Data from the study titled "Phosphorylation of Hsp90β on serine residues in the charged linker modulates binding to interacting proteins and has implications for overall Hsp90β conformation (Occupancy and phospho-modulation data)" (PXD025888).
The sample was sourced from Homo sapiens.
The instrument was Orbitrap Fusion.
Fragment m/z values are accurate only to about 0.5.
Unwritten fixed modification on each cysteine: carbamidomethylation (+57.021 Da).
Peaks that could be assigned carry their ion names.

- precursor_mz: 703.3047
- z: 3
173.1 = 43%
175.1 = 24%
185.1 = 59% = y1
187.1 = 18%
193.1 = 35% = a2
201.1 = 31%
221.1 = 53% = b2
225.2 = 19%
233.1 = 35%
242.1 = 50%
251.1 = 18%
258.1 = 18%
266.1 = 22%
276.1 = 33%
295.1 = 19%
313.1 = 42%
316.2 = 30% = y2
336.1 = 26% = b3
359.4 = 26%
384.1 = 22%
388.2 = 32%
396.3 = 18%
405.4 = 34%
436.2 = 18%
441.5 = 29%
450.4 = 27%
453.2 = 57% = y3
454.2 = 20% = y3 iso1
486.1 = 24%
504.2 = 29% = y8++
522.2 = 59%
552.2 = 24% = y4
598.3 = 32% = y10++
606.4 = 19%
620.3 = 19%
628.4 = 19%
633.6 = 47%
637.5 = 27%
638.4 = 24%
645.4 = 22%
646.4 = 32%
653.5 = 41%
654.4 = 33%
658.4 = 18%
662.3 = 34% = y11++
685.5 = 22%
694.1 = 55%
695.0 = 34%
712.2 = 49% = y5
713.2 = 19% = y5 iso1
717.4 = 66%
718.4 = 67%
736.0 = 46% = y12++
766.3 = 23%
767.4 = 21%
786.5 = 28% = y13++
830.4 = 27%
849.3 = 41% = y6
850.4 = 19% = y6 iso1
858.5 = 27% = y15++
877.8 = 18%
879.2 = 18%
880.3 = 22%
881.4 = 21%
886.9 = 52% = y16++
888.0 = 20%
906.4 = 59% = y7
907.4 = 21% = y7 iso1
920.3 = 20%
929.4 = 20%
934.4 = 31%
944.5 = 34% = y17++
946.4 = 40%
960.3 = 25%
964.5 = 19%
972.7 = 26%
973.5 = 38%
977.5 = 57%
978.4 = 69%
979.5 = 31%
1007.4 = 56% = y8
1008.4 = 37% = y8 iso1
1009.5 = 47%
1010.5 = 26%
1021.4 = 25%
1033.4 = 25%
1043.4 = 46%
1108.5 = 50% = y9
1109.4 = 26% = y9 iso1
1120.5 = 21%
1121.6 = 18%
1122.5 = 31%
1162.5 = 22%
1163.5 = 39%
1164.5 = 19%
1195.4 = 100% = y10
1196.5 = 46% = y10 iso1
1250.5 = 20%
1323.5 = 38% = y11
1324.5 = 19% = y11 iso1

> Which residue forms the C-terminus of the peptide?
It is arginine (R).

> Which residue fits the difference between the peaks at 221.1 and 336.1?
Gap: 115.0 | Match: aspartate (D) | Residue mass: 115.0

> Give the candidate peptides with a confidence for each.
YGDGGSTFQSTTGHCVHMR(+10.01)
Probability correct: 0.99
Other possibilities: -

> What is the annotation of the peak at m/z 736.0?
Peak at m/z 736.0, assigned y12++: the last 12 residues (FQSTTGHCVHMR), charge 2+.

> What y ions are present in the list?
y1, y2, y3, y4, y5, y6, y7, y8, y9, y10, y11, y12, y13, y15, y16 and y17.